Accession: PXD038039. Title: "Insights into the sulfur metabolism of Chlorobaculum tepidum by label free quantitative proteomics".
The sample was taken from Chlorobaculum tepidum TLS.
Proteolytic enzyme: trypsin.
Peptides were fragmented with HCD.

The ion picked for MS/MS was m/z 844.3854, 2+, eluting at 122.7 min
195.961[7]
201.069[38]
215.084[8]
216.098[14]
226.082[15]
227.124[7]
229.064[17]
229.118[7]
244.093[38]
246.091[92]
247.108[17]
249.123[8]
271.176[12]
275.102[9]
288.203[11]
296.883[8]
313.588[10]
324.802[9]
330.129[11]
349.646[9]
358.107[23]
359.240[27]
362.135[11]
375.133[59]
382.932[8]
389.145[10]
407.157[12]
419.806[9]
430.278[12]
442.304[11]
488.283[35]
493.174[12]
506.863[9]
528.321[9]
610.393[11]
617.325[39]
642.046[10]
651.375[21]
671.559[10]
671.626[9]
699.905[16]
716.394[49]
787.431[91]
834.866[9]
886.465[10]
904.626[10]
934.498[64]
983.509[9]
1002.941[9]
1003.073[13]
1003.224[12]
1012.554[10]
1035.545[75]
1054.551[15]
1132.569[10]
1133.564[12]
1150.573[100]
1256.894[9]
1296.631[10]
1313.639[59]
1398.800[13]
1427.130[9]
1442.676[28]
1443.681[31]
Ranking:
#1 MNEYDTFAVEEAIR (0.99)
Modifications: none | Chemical formula: C73H110N18O26S | Precursor mass error: +0.2 ppm | Matched intensity: 69% | Bonds covered: 11 of 13 | Protein: Electron transfer flavoprotein subunit beta (etfB, Q8KAL4) | Residues: 35-48 | Species: Chlorobaculum tepidum | Neutral mass: 1686.756 Da | Order not fixed by the main ion series: M1-N2, I13-R14
Ion assignments:
y2: 288.203
y3: 359.240
y4: 488.283
y5: 617.325
y6: 716.394
y7: 787.431
y8: 934.498
y9: 1035.545
y10: 1150.573
y11: 1313.639
y12: 1442.676
b2: 246.091
b3: 375.133
y2-NH3: 271.176
y10-H2O: 1132.569
b2-NH3: 229.064
b3-NH3: 358.107
NE-CO internal: 216.098
NE-H2O internal: 226.082
VE internal: 229.118
NE internal: 244.093
TF internal: 249.123
EEA internal: 330.129
NEY-H2O internal: 389.145
NEY internal: 407.157
y10-H2O iso1: 1133.564
y12 iso1: 1443.681